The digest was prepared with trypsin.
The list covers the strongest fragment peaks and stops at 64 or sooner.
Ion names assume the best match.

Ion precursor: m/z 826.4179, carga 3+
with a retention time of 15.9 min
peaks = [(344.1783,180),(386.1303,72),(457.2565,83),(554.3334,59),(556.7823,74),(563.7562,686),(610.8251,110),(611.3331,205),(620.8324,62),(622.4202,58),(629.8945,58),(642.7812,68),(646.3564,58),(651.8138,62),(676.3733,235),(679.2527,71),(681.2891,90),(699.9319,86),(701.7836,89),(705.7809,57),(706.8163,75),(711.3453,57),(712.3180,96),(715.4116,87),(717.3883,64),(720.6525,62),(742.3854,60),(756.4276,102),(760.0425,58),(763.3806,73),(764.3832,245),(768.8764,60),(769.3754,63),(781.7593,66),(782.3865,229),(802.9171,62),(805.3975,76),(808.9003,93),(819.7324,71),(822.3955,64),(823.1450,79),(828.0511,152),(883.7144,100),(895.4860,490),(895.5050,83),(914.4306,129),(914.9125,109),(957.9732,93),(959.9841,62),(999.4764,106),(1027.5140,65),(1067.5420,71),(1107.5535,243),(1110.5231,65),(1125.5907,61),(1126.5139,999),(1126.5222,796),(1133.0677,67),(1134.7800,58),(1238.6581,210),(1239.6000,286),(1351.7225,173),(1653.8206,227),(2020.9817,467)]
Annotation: 344.1783 [b3+], 457.2565 [b4+], 563.7562 [y10++], 610.8251 [b12-H2O++], 611.3331 [b6+], 676.3733 [b13++], 711.3453 [y13-H2O++], 742.3854 [y6+], 768.8764 [y14++], 769.3754 [y14++ M+1], 914.4306 [y8+], 1067.5420 [y20++], 1107.5535 [b11-H2O+], 1125.5907 [b11+], 1126.5139 [y10+], 1238.6581 [b12+], 1239.6000 [y11+], 1351.7225 [b13+], 2020.9817 [y19+]
Peptide candidates: {"TLEIPGKSDPSIIPDGDFSSFVR": 0.90}
Mods: none
Molecular formula: C111H173N27O37
Monoisotopic mass: 2476.2486 Da
Precursor error: -6.7 ppm
Intensity explained: 46%
Bonds covered: 9 of 22
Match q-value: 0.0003